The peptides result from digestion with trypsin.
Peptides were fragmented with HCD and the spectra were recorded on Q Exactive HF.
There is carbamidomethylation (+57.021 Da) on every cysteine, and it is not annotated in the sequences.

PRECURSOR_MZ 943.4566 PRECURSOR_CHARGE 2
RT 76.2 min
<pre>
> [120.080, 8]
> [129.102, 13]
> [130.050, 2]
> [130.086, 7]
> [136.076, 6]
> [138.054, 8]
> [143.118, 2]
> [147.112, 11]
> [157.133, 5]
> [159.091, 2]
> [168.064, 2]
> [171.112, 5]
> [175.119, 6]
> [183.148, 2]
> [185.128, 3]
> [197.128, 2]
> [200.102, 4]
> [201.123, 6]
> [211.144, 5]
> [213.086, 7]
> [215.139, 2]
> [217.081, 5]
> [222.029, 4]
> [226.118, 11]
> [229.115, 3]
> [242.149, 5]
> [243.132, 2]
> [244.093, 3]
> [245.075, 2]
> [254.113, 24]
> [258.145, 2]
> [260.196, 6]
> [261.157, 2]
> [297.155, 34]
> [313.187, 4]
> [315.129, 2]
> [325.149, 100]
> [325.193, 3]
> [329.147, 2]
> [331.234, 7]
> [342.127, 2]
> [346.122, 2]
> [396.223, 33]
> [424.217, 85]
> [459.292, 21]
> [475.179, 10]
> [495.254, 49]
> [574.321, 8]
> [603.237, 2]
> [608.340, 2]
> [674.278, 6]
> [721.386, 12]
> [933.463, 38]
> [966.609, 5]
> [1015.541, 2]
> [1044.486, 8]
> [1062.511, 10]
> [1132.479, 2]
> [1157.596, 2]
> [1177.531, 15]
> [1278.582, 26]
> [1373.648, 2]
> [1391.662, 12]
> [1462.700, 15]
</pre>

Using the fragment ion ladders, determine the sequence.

At charge 2+, a precursor m/z of 943.4566 gives a neutral mass of 1884.899 Da.

Here is the y series, read from the C-terminus and starting from water plus a proton (19.018):
y1 147.112: +128.094 = K
y2 260.196: +113.084 = L/I
y3 331.234: +71.038 = A
y 459.292: +128.058 = maybe Q, or A + G; order not shown
y 574.321: +115.029 = D
y 721.386: +147.065 = F
y 933.463: +212.077 = maybe D + P; order not shown
y 1062.511: +129.048 = E
y 1177.531: +115.020 = D
y 1278.582: +101.051 = T
y 1391.662: +113.080 = L/I
y 1462.700: +71.038 = A
Between the last y ion and the whole peptide (MH+): 423.21 = a gap that this step does not resolve

Starting from a proton (1.007), the b series reads from the N-terminus:
b 254.113: +253.106 = a gap that this step does not resolve
b 325.149: +71.036 = A
b 424.217: +99.068 = V
b 495.254: +71.037 = A
b 608.340: +113.086 = L/I

From these steps alone: (253.106 Da)AVALTDE(212.077 Da)FD(128.058 Da)ALK. L stands for leucine or isoleucine, which have the same mass.

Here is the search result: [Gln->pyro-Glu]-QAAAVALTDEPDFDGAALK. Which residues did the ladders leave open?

253.106: [Gln->pyro-Glu]-QAA, 253.106 by calculation
212.077: PD, 212.080 by calculation
128.058: GA, 128.059 by calculation
The peptide's calculated mass is 1884.911 Da.

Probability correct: 0.99
Fragment matches:
immonium F: 120.080
y_1-18: 129.102
y_1-17: 130.086
internal AV-28: 143.118
y_1: 147.112
internal AL-28: 157.133
internal AV: 171.112
internal AL: 185.128
internal LT-18: 197.128
internal GAA: 200.102
internal PD: 213.086
internal LT: 215.139
internal TD: 217.081
a_3: 226.118
internal AAV: 242.149
internal DGA: 244.093
internal DE: 245.075
b_3: 254.113
y_2: 260.196
a_4: 297.155
internal AAAV: 313.187
internal DGAA: 315.129
b_4: 325.149
y_3: 331.234
internal DEP: 342.127
internal TDE: 346.122
a_5: 396.223
b_5: 424.217
y_5: 459.292
internal PDFD: 475.179
b_6: 495.254
y_6: 574.321
internal PDFDGA: 603.237
b_7: 608.340
y_7: 721.386
y_9: 933.463
y_10: 1062.511
y_11: 1177.531
y_12: 1278.582
y_13-18: 1373.648
y_13: 1391.662
y_14: 1462.700